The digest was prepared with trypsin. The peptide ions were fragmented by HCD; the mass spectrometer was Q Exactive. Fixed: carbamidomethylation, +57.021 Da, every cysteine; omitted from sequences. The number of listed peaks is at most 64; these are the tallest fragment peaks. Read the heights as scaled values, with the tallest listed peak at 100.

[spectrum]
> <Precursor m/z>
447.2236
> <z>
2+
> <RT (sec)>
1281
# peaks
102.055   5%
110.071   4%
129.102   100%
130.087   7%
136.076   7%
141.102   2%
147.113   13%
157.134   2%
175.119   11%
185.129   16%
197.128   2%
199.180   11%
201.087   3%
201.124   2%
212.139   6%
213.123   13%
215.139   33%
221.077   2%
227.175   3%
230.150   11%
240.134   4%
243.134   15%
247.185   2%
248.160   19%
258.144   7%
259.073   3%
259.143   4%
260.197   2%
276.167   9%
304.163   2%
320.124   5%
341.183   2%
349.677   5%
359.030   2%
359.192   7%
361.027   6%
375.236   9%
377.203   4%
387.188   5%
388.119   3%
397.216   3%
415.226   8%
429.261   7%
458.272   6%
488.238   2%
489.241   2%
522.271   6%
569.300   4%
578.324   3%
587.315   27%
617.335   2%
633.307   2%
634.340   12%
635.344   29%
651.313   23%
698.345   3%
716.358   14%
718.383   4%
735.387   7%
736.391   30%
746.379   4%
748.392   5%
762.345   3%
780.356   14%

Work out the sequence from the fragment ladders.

Precursor m/z = 447.2236, charge = 2+, neutral mass = 892.433 Da.

y series, read from the C-terminus, beginning at water plus a proton (19.018):
y1 175.119: +156.101 = R
y2 276.167: +101.048 = T
y3 375.236: +99.069 = V
y4 522.271: +147.035 = M(+15.99)
y5 651.313: +129.042 = E
y6 780.356: +129.043 = E
Interval from the last y ion to the full peptide (MH+): 113.08 = L/I

matched_peptide = LEEM[+15.9949]VTR; calculated_mass = 892.432 Da. Caveat: nothing in these steps tells L from I.

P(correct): 99%
Marked peaks:
| m/z | ion |
|---|---|
| 215.139 | a2 |
| 587.315 | y5-CH4SO |
| 651.313 | y5 |
| 243.134 | b2 |
| 716.358 | y6-CH4SO |
| 780.356 | y6 |
| 175.119 | y1 |
| 276.167 | y2 |
| 375.236 | y3 |
| 415.226 | p-CH4SO++ |
| 458.272 | y4-CH4SO |
| 522.271 | y4 |
| 102.055 | E immonium |
| 259.143 | y2-NH3 |
| 762.345 | y6-H2O |
| 633.307 | y5-H2O |